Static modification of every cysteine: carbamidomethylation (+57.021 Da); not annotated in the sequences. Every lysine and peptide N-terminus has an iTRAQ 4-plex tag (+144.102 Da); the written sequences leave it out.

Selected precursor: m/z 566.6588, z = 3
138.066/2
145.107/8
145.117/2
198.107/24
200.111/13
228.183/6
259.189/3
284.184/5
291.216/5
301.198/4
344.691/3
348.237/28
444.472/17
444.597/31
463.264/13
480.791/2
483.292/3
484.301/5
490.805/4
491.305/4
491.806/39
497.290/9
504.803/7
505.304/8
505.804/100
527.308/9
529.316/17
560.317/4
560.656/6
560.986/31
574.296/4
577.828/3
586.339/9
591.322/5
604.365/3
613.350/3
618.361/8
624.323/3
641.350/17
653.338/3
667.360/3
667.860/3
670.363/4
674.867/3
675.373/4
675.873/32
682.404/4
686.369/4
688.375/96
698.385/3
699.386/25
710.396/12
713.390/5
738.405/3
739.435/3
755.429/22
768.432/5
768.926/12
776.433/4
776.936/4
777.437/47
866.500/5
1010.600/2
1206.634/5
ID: RPENPKPQDGK
Chance of being right: 0.99
PTMs: only the fixed ones
Theoretical neutral mass: 1696.9586 Da
Cleavages seen: 9 of 10
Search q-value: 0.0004
Organism: Homo sapiens
Neutral mass: 1696.955 Da
Order not shown by the fragments: P2-E3
Marked peaks: 291.216 (y1); 344.691 (y5++); 348.237 (y2); 463.264 (y3); 480.791 (y6++); 484.301 (NPK internal); 497.290 (b6-NH3++); 505.804 (b6++); 527.308 (b3); 529.316 (y7++); 560.656 (precursor-H2O+++); 560.986 (precursor-NH3+++); 574.296 (y4-NH3); 577.828 (y8-NH3++); 586.339 (y8++); 591.322 (y4); 618.361 (b8++); 624.323 (b4-NH3); 641.350 (b4); 667.360 (b9-NH3++); 667.860 (b9-NH3++ isotope); 670.363 (y5-H2O); 675.873 (b9++); 688.375 (y5); 699.386 (y10++); 710.396 (PENPK internal); 738.405 (b5); 1010.600 (b6)

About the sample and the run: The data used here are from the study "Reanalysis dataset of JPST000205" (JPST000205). Sample source (organism): Homo sapiens. Recorded for this sample: strain: HCT116; material: cells; health: colorectal cancer; itraq mix: metastatic clone (116, 117) vs non-metastatic parent clone (114, 115). Proteins were proteolysed with trypsin. Instrument = LTQ Orbitrap Velos.